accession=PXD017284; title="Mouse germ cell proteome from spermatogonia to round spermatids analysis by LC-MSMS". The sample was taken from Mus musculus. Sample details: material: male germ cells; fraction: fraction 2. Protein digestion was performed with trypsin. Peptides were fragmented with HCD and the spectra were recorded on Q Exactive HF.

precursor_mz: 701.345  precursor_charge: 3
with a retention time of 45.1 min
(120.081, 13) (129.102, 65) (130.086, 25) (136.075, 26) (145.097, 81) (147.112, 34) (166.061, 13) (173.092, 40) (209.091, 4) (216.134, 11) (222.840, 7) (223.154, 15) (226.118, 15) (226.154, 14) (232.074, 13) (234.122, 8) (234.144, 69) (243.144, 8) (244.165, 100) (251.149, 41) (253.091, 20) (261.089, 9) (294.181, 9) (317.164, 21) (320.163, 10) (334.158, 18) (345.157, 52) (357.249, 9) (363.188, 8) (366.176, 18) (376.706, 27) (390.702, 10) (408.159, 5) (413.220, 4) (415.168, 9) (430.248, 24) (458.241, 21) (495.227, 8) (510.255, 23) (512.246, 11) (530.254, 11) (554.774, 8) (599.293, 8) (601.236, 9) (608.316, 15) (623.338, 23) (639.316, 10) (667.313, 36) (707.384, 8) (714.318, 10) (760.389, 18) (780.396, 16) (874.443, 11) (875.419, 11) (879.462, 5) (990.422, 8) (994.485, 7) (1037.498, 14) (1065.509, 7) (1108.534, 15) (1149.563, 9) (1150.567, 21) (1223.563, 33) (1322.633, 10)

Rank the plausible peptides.
#1 TANKDHLVN[+0.9840]AYNHLFESK 0.99

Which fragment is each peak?
y1 +K = 147.112 | y2 +S = 234.144 | y3 +E = 363.188 | y4 +F = 510.255 | y5 +L = 623.338 | y6 +H = 760.389 | y7 +N = 874.443 | y8 +Y = 1037.498 | y9 +A = 1108.534 | y9++ = 554.774 | y10 +N[+0.9840] = 1223.563 | y11 +V = 1322.633 | b2 +TA = 173.092 | b5 +NKD = 530.254 | b6 +H = 667.313 | b6++ = 334.158 | b7 +L = 780.396 | b7++ = 390.702 | b8 +V = 879.462 | b9 +N[+0.9840] = 994.485 | y1-H2O = 129.102 | y1-NH3 = 130.086 | y2-H2O = 216.134 | b5-H2O = 512.246 | a2 = 145.097 | a6 = 639.316 | internal HL-CO = 223.154 | internal NK = 243.144 | internal HL = 251.149 | internal DH = 253.091 | internal DHL = 366.176 | internal YNH = 415.168 | internal NKDH = 495.227 | immonium F = 120.081 | immonium Y = 136.075

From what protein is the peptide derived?
Peptidyl-prolyl cis-trans isomerase FKBP3 (Fkbp3, Q62446), residues 53 to 70.